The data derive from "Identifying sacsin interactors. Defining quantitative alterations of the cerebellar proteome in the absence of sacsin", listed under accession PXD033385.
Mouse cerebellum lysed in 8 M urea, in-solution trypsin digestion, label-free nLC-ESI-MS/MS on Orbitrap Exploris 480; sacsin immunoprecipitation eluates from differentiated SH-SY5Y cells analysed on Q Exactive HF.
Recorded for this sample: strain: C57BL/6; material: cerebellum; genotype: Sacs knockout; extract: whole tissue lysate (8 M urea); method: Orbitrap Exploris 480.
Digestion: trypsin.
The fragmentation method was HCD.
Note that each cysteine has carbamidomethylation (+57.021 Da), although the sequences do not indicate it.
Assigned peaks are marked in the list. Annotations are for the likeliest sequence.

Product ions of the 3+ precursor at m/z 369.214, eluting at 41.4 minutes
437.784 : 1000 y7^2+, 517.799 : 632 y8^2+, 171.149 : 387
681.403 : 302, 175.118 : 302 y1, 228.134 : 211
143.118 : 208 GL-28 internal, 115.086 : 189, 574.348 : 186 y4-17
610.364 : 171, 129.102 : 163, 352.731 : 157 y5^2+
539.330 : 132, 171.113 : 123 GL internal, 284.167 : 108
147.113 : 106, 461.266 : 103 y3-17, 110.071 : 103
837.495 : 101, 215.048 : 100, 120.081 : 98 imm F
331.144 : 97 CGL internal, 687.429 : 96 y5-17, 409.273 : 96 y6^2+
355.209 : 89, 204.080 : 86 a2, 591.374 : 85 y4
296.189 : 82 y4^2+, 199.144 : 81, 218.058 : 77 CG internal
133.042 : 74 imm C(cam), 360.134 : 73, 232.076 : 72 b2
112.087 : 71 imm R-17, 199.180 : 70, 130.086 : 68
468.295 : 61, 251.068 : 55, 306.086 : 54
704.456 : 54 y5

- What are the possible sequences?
  ACGLIIFRR
Conf.: firm, 99%
Other possibilities: none
Probable co-eluting peptide: VVAGVAAALAHK (3+, m/z 369.56): y1 147.113, b2 199.144, y3 355.209, y4 468.295, y5 539.330, y6 610.364, y7 681.403, y9 837.495